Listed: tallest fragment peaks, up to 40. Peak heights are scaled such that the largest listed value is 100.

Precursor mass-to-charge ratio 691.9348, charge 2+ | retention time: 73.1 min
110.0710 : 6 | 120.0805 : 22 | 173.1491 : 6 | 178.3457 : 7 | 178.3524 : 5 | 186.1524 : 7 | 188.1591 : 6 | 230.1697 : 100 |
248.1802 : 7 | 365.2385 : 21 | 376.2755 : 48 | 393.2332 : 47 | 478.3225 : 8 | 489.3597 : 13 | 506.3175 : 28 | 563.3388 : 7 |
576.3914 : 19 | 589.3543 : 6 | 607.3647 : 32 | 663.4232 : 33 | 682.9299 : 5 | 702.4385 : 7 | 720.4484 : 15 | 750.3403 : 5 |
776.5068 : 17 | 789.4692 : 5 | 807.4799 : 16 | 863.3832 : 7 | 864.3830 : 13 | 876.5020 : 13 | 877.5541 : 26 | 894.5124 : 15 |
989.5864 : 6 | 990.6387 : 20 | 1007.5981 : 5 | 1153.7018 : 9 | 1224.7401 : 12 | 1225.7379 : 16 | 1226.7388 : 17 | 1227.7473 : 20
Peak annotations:
376.2755 y1
489.3597 y2
576.3914 y3
663.4232 y4
776.5068 y5
877.5541 y6
990.6387 y7
393.2332 b1
506.3175 b2
607.3647 b3
720.4484 b4
807.4799 b5
894.5124 b6
1007.5981 b7
589.3543 b3-H2O
702.4385 b4-H2O
789.4692 b5-H2O
876.5020 b6-H2O
989.5864 b7-H2O
365.2385 a1
478.3225 a2
682.9299 precursor-H2O²⁺
230.1697 whole tag
Shortlist:
1. [TMT6plex]-YLTLSSIK[TMT6plex], confident
Modified residues: a TMT 6/10/11-plex tag on the N-terminus and a TMT 6/10/11-plex tag on K8
Theoretical neutral mass: 1381.8586 Da
Mass error: -2.6 ppm
Explained intensity: 74%
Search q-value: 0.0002
Order not fixed by the main ion series: none

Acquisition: The study covers Homo sapiens and Mus musculus. Recorded for this sample: material: patient-derived xenograft tumor; clinical group: ER-positive breast cancer; fraction: 05. Enzymatic digestion was performed using trypsin. How were the spectra acquired? On LTQ Orbitrap, using HCD.